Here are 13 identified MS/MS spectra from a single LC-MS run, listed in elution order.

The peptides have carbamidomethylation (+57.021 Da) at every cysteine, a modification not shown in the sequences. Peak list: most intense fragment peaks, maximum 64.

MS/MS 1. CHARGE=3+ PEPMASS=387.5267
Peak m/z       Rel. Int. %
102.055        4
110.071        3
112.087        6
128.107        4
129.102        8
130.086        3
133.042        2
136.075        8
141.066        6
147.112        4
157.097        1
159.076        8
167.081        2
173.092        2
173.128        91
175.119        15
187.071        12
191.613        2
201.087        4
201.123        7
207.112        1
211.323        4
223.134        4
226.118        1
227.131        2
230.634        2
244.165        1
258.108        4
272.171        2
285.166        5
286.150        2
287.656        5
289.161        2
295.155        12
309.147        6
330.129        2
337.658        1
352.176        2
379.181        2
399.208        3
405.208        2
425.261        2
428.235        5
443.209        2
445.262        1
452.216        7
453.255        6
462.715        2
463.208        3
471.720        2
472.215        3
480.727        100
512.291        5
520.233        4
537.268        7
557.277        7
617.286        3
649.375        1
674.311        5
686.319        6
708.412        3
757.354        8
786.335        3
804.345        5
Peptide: SLGEAEENRR
Chance of being right: 99%
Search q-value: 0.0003; From protein: Rootletin-like isoform X1 (LOC116290534, A0A6P8HCS5); Stretches of unproven order: E4-A5, N8-R9
Labelled peaks:
480.727  y8^2+
173.128  a2
175.119  y1
187.071  GE internal
159.076  GE-CO internal
757.354  y6-NH3
537.268  y9^2+
557.277  y4-NH3
201.123  b2
452.216  y7^2+
686.319  y5-NH3
112.087  imm R-NH3
287.656  y4^2+
428.235  y3-NH3
201.087  EA internal
102.055  imm E
223.134  y3^2+
258.108  GEA internal
472.215  y8-NH3^2+
173.092  EA-CO internal
443.209  y7-H2O^2+
352.176  y5^2+
330.129  EAE internal
379.181  y6-NH3^2+
471.720  y8-H2O^2+
445.262  y3

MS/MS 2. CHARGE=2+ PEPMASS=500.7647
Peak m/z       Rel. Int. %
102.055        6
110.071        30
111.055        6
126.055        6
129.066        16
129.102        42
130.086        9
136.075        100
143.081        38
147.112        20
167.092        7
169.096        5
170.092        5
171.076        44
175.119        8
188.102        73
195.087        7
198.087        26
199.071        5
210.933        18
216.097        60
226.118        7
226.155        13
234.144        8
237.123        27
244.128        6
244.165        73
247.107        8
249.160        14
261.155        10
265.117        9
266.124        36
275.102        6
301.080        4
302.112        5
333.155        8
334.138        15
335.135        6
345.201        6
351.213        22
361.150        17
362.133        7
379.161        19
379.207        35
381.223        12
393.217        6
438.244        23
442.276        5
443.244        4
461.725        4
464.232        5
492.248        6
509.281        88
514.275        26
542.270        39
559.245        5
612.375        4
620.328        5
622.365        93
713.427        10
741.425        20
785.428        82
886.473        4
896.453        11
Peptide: NTYLAGHPK
Chance of being right: 99%
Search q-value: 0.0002; From protein: FK506-binding protein 5-like (LOC116290839, A0A6P8HFQ2); Stretches of unproven order: none
Labelled peaks:
136.075  imm Y
622.365  y6
509.281  y5
785.428  y7
244.165  y2
188.102  a2
216.097  b2
129.102  y1-H2O
266.124  AGH internal
379.207  LAGH internal
110.071  imm H
237.123  TY-CO internal
198.087  b2-H2O
438.244  y4
147.112  y1
379.161  b3
361.150  b3-H2O
129.066  AG internal
226.155  y2-H2O
381.223  y3
265.117  TY internal
130.086  y1-NH3
247.107  TY-H2O internal
362.133  b3-NH3
195.087  GH internal
167.092  GH-CO internal
492.248  b4
393.217  y7^2+
199.071  b2-NH3
886.473  y8

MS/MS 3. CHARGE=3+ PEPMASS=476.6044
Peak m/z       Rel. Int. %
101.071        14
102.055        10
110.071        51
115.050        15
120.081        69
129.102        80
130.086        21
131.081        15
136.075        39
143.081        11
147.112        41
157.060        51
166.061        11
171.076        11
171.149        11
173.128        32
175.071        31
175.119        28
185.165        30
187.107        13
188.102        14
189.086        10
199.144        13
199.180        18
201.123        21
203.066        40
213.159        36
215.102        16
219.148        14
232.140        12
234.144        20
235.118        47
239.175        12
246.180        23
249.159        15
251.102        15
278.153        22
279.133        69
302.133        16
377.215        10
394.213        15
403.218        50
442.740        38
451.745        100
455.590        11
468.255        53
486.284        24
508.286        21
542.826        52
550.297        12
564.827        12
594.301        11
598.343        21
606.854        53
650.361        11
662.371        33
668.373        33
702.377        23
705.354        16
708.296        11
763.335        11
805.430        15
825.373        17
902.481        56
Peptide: NTQLLRPVETTR
Chance of being right: 90%
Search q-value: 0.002; From protein: ADAM 17-like protease isoform X1 (LOC116292316, A0A6P8HGC5); Stretches of unproven order: N1-T2, L5-R6, P7-E9
Labelled peaks:
606.854  y10^2+
542.826  y9^2+
175.119  y1
486.284  y8^2+
702.377  y6
598.343  y10-NH3^2+
188.102  a2
101.071  imm Q
102.055  imm E
377.215  y3

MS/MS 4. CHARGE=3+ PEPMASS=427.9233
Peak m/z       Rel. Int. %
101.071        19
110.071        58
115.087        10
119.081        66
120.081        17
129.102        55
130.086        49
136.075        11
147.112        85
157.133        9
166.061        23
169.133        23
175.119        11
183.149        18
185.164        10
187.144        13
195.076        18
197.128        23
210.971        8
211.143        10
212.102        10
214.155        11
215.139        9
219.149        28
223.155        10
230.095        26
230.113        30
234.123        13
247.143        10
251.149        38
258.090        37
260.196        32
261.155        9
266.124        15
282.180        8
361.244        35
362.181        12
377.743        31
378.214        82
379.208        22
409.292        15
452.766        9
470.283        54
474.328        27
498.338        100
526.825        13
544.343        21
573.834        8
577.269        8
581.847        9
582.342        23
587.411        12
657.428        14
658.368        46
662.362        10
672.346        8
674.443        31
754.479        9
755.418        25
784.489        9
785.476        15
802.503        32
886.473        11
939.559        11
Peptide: TQIHQSLLTIK
Chance of being right: 99%
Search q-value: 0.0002; From protein: Hemicentin-1-like (LOC116296164, A0A6P8I5H0); Stretches of unproven order: T1-Q2
Labelled peaks:
147.112  y1
110.071  imm H
129.102  y1-H2O
470.283  y8^2+
130.086  y1-NH3
361.244  y3
802.503  y7
260.196  y2
674.443  y6
230.113  b2
474.328  y4
582.342  y10-NH3^2+
379.208  QIH internal
101.071  imm Q
785.476  y7-NH3
526.825  y9^2+
587.411  y5
939.559  y8
212.102  b2-H2O
581.847  y10-H2O^2+
784.489  y7-H2O

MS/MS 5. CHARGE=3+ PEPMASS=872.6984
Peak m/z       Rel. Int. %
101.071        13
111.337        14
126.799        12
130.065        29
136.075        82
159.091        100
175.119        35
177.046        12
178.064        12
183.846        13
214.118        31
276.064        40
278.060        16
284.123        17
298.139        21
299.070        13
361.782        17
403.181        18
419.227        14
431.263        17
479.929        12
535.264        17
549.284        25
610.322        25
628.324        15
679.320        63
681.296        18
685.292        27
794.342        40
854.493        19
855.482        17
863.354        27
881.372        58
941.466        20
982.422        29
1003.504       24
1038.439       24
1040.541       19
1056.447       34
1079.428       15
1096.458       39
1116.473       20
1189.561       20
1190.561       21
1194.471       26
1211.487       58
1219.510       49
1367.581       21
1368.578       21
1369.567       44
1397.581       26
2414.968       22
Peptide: NGAGLHTASSCYWDNTSDGSCTVR
Chance of being right: 90%
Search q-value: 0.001; From protein: Dynein light chain Tctex-type 1 (LOC116292214, A0A6P8HRM8); Stretches of unproven order: N1-C11, G19-S20, C21-V23
Labelled peaks:
159.091  imm W
136.075  imm Y
679.320  y6
881.372  y8
1211.487  y11
1219.510  b12
794.342  y7
1096.458  y10
175.119  y1
1056.447  b11
982.422  y9
863.354  y8-H2O
1194.471  y11-NH3
1397.581  y12
1038.439  b11-H2O
535.264  y4
1079.428  y10-NH3

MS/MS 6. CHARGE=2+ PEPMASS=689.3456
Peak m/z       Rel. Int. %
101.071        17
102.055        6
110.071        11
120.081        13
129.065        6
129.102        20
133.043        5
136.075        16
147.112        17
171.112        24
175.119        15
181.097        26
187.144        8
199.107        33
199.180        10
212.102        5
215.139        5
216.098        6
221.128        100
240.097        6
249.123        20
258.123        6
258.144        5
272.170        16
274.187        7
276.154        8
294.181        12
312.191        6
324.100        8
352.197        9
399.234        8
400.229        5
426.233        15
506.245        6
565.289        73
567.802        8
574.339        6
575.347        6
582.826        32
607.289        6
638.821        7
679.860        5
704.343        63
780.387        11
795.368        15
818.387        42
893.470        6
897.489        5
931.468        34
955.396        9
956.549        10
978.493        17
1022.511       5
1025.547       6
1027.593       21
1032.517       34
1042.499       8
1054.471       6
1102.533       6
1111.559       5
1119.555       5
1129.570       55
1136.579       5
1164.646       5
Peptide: TFPTINPTTEEK
Chance of being right: 99%
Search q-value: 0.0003; From protein: Retinal dehydrogenase 1-like (LOC116289168, A0A6P8HH62); Stretches of unproven order: T9-E10
Labelled peaks:
221.128  a2
565.289  y10^2+
704.343  y6
1129.570  y10
818.387  y7
1032.517  y9
931.468  y8
199.107  PT internal
181.097  PT-H2O internal
171.112  PT-CO internal
129.102  y1-H2O
249.123  b2
147.112  y1
426.233  PTIN internal
120.081  imm F
294.181  PTI-H2O internal
187.144  TI-CO internal
276.154  y2
638.821  y11^2+
102.055  imm E
607.289  y5
506.245  y4
312.191  PTI internal
1102.533  b10
1111.559  y10-H2O
212.102  NP internal
258.144  y2-H2O
215.139  TI internal

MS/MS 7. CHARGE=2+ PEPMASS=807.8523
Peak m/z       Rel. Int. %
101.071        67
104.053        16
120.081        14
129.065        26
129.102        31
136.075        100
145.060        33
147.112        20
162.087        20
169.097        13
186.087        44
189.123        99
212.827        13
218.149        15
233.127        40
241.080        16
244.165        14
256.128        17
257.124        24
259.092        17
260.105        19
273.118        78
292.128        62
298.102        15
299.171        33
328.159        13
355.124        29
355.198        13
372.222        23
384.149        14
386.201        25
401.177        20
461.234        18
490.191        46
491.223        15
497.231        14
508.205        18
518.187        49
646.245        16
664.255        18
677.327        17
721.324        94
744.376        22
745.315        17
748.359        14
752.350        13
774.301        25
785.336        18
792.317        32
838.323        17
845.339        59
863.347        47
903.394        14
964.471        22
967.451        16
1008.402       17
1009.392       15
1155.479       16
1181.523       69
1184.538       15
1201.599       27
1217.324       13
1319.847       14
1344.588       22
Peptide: EEGGYQQAYQSGQLG
Chance of being right: 90%
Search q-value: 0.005; From protein: T-complex protein 1 subunit alpha (LOC116288248, A0A6P8H3E5); Stretches of unproven order: G3-Q6, Y9-Q10, S11-Q13, L14-G15
Labelled peaks:
136.075  imm Y
189.123  y2
273.118  QSG internal
101.071  imm Q
845.339  b8-H2O
518.187  b5-H2O
863.347  b8
299.171  y3-H2O
792.317  b7
355.124  b4-H2O
774.301  b7-H2O
386.201  SGQL internal
401.177  QSGQ internal
461.234  y5
664.255  b6
1008.402  b9-H2O
259.092  b2
646.245  b6-H2O
241.080  b2-H2O
1009.392  b9-NH3
298.102  b3-H2O
491.223  YQQA internal
752.350  y7
328.159  QQA internal

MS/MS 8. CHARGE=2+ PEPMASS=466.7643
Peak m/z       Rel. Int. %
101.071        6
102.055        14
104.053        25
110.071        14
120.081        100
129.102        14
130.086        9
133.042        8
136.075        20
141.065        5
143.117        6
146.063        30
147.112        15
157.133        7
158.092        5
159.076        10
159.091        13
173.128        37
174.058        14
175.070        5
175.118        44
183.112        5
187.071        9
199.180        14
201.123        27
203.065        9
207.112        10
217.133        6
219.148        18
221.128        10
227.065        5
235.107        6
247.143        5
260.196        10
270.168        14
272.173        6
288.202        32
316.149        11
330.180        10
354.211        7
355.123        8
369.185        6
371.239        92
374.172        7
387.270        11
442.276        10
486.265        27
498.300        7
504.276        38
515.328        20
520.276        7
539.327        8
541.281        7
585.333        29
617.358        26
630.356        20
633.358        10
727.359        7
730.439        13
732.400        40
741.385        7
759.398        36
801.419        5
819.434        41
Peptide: LSFVDPVR
Chance of being right: 99%
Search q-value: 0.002; From protein: Zinc finger FYVE domain-containing protein 21-like (LOC116302819, A0A6P8IMJ7); Stretches of unproven order: P6-V7
Labelled peaks:
120.081  imm F
371.239  y3
175.118  y1
819.434  y7
732.400  y6
173.128  a2
585.333  y5
486.265  y4
201.123  b2
219.148  FV-CO internal
330.180  b3-H2O
207.112  SF-CO internal
354.211  y3-NH3
235.107  SF internal
183.112  b2-H2O
247.143  FV internal
801.419  y7-H2O
158.092  y1-NH3

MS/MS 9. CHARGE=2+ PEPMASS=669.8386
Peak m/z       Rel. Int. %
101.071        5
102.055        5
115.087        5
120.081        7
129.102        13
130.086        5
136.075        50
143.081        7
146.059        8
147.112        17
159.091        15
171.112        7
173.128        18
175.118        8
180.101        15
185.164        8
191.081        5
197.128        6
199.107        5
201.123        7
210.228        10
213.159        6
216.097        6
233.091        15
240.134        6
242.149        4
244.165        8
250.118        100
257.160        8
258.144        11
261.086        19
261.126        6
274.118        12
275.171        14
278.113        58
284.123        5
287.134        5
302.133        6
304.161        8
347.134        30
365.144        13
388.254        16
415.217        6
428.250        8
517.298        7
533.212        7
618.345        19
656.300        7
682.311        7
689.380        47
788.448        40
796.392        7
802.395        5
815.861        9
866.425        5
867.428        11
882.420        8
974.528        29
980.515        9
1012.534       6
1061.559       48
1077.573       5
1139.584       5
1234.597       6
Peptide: NYSWVATEIQK
Chance of being right: 99%
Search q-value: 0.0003; From protein: Multifunctional protein ADE2-like (LOC116293642, A0A6P8HPG3); Stretches of unproven order: N1-Y2
Labelled peaks:
250.118  a2
278.113  b2
136.075  imm Y
1061.559  y9
689.380  y6
788.448  y7
347.134  b3-H2O
974.528  y8
618.345  y5
261.086  b2-NH3
147.112  y1
388.254  y3
159.091  imm W
275.171  y2
365.144  b3
129.102  y1-H2O
274.118  SW internal
258.144  y2-NH3
257.160  y2-H2O
533.212  b4-H2O
517.298  y4
171.112  VA internal
415.217  ATEI internal
302.133  ATE internal
284.123  ATE-H2O internal
130.086  y1-NH3
101.071  imm Q
102.055  imm E
242.149  IQ internal

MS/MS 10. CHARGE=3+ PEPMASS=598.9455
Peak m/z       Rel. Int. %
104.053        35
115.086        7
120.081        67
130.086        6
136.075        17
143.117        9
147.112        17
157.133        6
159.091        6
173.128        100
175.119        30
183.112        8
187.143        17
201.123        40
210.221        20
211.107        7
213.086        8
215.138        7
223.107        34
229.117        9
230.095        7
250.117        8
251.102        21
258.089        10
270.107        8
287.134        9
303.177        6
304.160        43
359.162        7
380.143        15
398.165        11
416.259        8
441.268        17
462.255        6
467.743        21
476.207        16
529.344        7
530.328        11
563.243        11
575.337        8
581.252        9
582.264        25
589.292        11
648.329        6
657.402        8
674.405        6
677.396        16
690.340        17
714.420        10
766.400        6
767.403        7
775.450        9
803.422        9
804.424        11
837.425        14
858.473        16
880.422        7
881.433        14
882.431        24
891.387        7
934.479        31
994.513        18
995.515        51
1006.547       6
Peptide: EVGPDTMMPCFAVNVK
Chance of being right: 90%
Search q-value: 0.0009; From protein: Uncharacterized protein LOC116287357 (LOC116287357, A0A6P8H0D8); Stretches of unproven order: E1-V2, G3-M8, A12-V15
Labelled peaks:
120.081  imm F
201.123  a2
104.053  imm M
934.479  y8
467.743  y8^2+
147.112  y1
677.396  y6
837.425  y7
530.328  y5
229.117  b2
581.252  b6-H2O
270.107  GPD internal
211.107  b2-H2O
130.086  y1-NH3

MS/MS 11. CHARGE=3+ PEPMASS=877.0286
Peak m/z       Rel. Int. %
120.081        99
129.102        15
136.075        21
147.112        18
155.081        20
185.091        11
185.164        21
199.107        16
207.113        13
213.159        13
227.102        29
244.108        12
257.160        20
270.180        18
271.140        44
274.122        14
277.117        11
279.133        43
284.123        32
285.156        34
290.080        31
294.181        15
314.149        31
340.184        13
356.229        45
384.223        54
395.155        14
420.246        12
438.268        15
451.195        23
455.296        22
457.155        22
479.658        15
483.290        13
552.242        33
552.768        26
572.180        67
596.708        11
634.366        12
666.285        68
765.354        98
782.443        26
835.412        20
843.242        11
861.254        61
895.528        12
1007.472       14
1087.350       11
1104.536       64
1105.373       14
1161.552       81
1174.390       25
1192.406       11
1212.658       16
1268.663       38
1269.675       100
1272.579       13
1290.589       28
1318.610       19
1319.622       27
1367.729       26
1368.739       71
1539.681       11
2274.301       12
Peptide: CEPDEDDPFSFEGPEIVNTSGCK
Chance of being right: 99%
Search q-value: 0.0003; From protein: Nucleosome assembly protein 1-like 1 (LOC116308635, A0A6P8J4J7); Stretches of unproven order: C1-E2, P3-D7, P8-F9, E15-I16, S20-C22
Labelled peaks:
120.081  imm F
765.354  y7
1161.552  y11
666.285  y6
572.180  PDEDD internal
1104.536  y10
861.254  b7
552.242  y5
284.123  EGP internal
290.080  b2
1290.589  y12
552.768  y10^2+
1174.390  b10-H2O
451.195  y4
457.155  PDED internal
147.112  y1
129.102  y1-H2O
1105.373  b9
1007.472  y9
1272.579  y12-H2O
340.184  PEI internal
843.242  b7-H2O
1192.406  b10

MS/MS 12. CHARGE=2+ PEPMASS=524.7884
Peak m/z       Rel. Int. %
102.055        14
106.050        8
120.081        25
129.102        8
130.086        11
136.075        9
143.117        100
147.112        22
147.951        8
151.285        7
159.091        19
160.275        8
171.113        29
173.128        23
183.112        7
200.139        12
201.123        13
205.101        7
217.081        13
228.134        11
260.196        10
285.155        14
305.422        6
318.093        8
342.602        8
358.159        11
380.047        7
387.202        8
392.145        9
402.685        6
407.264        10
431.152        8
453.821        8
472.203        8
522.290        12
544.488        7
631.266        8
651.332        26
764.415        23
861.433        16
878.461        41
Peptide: GINLEDFLK
Chance of being right: 99%
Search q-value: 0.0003; From protein: Protein polybromo-1-like (LOC116298179, A0A6P8IAX4); Stretches of unproven order: G1-I2
Labelled peaks:
143.117  a2
878.461  y7
171.113  b2
651.332  y5
120.081  imm F
764.415  y6
147.112  y1
861.433  y7-NH3
102.055  imm E
285.155  b3
200.139  IN-CO internal
522.290  y4
228.134  IN internal
358.159  LED internal
130.086  y1-NH3
260.196  y2
407.264  y3
392.145  EDF internal
472.203  NLED internal
129.102  y1-H2O

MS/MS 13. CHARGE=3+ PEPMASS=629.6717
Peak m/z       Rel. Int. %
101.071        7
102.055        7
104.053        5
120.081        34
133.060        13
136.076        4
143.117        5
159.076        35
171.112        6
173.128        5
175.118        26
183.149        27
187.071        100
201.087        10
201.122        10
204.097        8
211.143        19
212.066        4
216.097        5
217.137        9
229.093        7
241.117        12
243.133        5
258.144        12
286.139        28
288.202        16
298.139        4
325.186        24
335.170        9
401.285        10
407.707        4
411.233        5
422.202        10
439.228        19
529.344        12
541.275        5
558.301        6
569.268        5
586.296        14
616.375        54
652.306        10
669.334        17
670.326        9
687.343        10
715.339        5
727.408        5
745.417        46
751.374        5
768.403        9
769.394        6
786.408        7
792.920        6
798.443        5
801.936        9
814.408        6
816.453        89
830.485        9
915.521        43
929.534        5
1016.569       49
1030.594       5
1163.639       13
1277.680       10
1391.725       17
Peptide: DAVPLNNFTVAESQILR
Chance of being right: 99%
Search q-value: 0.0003; From protein: non-specific serine/threonine protein kinase (LOC116299811, A0A6P8IEL8); Stretches of unproven order: D1-A2, P4-L5
Labelled peaks:
187.071  b2
816.453  y7
616.375  y5
1016.569  y9
745.417  y6
915.521  y8
159.076  a2
120.081  imm F
286.139  b3
183.149  PL-CO internal
175.118  y1
325.186  PLN internal
211.143  PL internal
439.228  PLNN internal
1391.725  y12
288.202  y2
586.296  PLNNF internal
1163.639  y10
258.144  a3
529.344  y4
201.087  AE internal
401.285  y3
201.122  TV internal
687.343  PLNNFT internal
1277.680  y11
101.071  imm Q
102.055  imm E
229.093  NN internal
171.112  AV internal
792.920  y14-NH3^2+
173.128  TV-CO internal
143.117  AV-CO internal
216.097  SQ internal
798.443  y7-H2O
727.408  y6-H2O

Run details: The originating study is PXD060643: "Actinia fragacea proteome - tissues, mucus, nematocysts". Material from Actinia fragacea was analysed. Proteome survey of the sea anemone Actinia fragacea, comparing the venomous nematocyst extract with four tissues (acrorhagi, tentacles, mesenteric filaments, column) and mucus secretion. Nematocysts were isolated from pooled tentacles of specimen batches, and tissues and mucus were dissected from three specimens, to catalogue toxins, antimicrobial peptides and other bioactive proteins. Proteolysis was carried out with trypsin. The instrument was Q Exactive HF.